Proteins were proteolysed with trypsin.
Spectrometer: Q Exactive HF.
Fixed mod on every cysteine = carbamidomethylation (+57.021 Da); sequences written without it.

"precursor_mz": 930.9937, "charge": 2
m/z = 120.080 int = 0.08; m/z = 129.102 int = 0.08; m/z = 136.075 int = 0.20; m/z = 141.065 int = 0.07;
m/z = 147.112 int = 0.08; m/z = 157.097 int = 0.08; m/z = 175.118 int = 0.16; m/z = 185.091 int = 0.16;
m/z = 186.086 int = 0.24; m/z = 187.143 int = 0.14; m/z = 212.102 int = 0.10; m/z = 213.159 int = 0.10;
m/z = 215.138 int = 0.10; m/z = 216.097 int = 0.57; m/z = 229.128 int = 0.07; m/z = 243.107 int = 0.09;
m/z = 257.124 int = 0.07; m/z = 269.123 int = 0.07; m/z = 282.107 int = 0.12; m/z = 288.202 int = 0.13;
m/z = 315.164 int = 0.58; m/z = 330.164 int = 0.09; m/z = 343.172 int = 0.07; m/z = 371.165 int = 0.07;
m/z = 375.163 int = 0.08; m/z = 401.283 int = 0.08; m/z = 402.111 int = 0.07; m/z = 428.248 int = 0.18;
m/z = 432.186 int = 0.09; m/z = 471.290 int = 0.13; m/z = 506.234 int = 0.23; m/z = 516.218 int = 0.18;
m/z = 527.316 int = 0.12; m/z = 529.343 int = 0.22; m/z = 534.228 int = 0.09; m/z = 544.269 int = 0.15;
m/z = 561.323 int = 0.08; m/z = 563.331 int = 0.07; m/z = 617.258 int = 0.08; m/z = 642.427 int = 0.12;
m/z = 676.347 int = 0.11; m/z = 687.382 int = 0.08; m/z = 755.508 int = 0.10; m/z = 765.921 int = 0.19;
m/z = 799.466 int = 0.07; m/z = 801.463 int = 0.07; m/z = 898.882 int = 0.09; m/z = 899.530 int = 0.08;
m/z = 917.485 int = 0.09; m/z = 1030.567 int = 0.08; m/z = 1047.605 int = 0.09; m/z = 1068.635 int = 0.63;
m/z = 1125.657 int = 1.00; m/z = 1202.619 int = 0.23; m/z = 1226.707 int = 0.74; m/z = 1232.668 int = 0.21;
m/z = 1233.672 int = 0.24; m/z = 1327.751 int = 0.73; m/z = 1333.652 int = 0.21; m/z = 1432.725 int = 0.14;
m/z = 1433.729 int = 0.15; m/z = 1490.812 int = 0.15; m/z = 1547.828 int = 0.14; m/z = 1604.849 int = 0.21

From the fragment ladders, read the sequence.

For the precursor at m/z 930.9937 in charge state 2+, the neutral mass is 1859.973 Da.

The y ladder begins at 19.018 (water plus a proton) and is read from the C-terminus:
y1 175.118: +156.100 = R
y2 288.202: +113.084 = L/I
y3 401.283: +113.081 = L/I
y4 529.343: +128.060 = Q
y5 642.427: +113.084 = L/I
y6 755.508: +113.081 = L/I
y? 1068.635: +313.127 = a stretch that the mass alone does not identify
y? 1125.657: +57.022 = G
y? 1226.707: +101.050 = T
y? 1327.751: +101.044 = T
y? 1490.812: +163.061 = Y
y? 1547.828: +57.016 = G
y? 1604.849: +57.021 = G
Remaining mass between the last y ion and MH+: 256.13 = maybe Q + Q

Series: b; read from: N-terminus; start: a proton (1.007):
b? 186.086: +185.079 = possibly A + N, or G + Q (order not shown)
b? 257.124: +71.038 = A
b? 371.165: +114.041 = maybe N, or G + G
b? 534.228: +163.063 = Y

From these steps alone: <185.079>AGGYTTG<313.127>LLQLLR. I and L are not distinguished.

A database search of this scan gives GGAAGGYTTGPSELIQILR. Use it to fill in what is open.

- GGA: calculated 185.080, observed 185.079
- PSE: calculated 313.127, observed 313.127
Total: 1859.974 Da calculated, 1859.973 Da from the precursor.

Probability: 99%
Labelled peaks: imm. Y = 136.075, int. PS-CO = 157.097, y1 = 175.118, int. PS = 185.091, b3 = 186.086, a4 = 229.128, b4 = 257.124, y2 = 288.202, int. SEL = 330.164, a6 = 343.172, b6 = 371.165, y3 = 401.283, a7 = 506.234, b7-H2O = 516.218, y4 = 529.343, b7 = 534.228, y10++ = 563.331, y5 = 642.427, y6 = 755.508, y9 = 1068.635, y10 = 1125.657, y11 = 1226.707, y12 = 1327.751, y13 = 1490.812, y14 = 1547.828, y15 = 1604.849